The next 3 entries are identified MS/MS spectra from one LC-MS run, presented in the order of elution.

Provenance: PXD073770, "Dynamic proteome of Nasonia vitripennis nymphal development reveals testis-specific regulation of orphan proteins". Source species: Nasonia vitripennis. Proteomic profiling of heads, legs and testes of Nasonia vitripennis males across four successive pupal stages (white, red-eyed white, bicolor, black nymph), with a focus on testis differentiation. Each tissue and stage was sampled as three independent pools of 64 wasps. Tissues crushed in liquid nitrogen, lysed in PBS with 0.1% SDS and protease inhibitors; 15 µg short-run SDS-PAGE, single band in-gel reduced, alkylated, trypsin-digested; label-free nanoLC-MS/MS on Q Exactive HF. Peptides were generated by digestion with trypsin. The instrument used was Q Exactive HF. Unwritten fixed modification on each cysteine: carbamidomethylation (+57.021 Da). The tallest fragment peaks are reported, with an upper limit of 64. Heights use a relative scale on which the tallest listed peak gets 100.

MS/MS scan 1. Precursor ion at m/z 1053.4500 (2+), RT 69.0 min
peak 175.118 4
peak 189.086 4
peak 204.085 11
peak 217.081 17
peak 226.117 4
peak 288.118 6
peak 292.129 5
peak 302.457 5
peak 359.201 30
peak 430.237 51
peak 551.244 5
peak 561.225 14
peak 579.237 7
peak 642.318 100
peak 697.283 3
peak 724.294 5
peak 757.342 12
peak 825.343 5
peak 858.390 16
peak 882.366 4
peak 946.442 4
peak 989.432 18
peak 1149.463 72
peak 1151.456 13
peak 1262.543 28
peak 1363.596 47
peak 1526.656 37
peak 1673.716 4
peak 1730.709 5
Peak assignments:
y1 +R	175.118
y3 +PS	359.201
y4 +A	430.237
y6 +PD	642.318
y7 +D	757.342
y8 +T	858.390
y9 +M	989.432
y10 +C	1149.463
y11 +I	1262.543
y12 +T	1363.596
y13 +Y	1526.656
y14 +F	1673.716
b2 +SE	217.081
b3 +A	288.118
b6 +SGF	579.237
b6-H2O	561.225
b7-H2O	724.294
b8-H2O	825.343
a2	189.086
a6	551.244
internal SGF	292.129
Assignment: SEASGFYTICMTDPDAPSR with an M+1 precursor
Conf.: 0.99
Modified residues: only the fixed ones; Formula: C88H133N23O33S2; Calculated monoisotopic mass: 2103.8878 Da; Order not shown by the fragments: S1-E2, S4-G5, P14-D15, P17-S18

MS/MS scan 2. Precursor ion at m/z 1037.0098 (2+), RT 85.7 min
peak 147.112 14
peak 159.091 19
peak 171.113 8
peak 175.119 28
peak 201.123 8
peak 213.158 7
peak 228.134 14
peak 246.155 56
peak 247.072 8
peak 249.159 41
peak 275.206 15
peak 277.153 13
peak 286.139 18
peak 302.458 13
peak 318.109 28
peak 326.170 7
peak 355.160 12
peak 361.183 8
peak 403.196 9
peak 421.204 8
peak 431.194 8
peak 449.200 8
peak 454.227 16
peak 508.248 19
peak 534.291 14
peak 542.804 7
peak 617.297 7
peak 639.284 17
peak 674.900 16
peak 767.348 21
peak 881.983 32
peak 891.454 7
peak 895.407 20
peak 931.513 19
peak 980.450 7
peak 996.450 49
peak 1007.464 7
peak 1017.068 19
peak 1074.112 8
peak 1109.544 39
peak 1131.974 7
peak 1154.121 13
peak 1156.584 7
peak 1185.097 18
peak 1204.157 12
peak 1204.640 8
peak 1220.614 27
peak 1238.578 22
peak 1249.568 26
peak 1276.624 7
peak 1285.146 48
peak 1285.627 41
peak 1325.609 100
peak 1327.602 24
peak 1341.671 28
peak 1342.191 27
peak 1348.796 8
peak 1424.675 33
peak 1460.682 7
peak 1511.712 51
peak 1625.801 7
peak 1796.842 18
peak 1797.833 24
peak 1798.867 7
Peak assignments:
y1 +R	175.119
y2 +A	246.155
y3 +D	361.183
y4 +F	508.248
y5 +M	639.284
y6 +Q	767.348
y7 +Q	895.407
y8 +T	996.450
y9 +L	1109.544
y10 +E	1238.578
y11 +S	1325.609
y12 +V	1424.675
y13 +S	1511.712
y16 +N(deam)GL	1796.842
y17(2+) +Y	980.450
b2 +IY	277.153
b4 +N(deam)G	449.200
b4-H2O	431.194
a2	249.159
a4	421.204
internal GL	171.113
internal LS	201.123
internal N(deam)GL	286.139
y16 iso1	1797.833
Assignment: IYN(deam)GLSVSELTQQMFDAR
Conf.: 0.90
Modified residues: deamidation on N3; Formula: C90H141N23O31S; Calculated monoisotopic mass: 2071.9885 Da; Order not shown by the fragments: N3-G4

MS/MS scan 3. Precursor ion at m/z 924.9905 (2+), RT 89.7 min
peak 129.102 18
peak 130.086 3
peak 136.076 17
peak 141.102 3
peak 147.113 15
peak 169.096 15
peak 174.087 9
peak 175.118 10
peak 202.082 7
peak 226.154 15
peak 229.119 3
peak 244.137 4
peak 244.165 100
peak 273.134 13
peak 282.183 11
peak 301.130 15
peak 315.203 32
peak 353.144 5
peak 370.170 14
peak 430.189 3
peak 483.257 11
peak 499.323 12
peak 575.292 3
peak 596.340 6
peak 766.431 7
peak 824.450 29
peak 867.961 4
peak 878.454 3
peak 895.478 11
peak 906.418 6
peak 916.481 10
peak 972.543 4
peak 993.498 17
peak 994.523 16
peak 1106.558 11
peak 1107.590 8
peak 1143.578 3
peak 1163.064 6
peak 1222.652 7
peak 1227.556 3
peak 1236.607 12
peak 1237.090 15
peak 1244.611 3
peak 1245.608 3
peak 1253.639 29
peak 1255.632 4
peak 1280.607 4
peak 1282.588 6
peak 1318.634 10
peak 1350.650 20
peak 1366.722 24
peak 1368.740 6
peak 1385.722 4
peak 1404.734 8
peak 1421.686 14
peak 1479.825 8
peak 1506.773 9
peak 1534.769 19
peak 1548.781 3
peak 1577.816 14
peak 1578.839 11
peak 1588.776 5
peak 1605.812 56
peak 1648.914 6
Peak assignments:
y1 +K	147.113
y2 +P	244.165
y3 +A	315.203
y5 +AI	499.323
y10	1106.558
y11 +F	1253.639
y12 +I	1366.722
y15(2+) +PAI	824.450
y16(2+) +S	867.961
b2 +NS	202.082
b4 +PA	370.170
b5 +I	483.257
b6 +I	596.340
b9 +FID(na)	993.498
b12 +ELD	1350.650
b13 +A	1421.686
b14 +I	1534.769
b15 +A	1605.812
y1-H2O	129.102
y1-NH3	130.086
y2-H2O	226.154
y11-NH3	1236.607
b4-NH3	353.144
b15-NH3	1588.776
a2	174.087
a14	1506.773
a15	1577.816
parent-NH3(2+)	916.481
internal PA-CO	141.102
internal PA	169.096
internal LD	229.119
internal PAI	282.183
Assignment: NSPAIIFIDELDAIAPK with a sodium ion in place of a proton (+21.982 Da); the site is not settled
Conf.: 0.90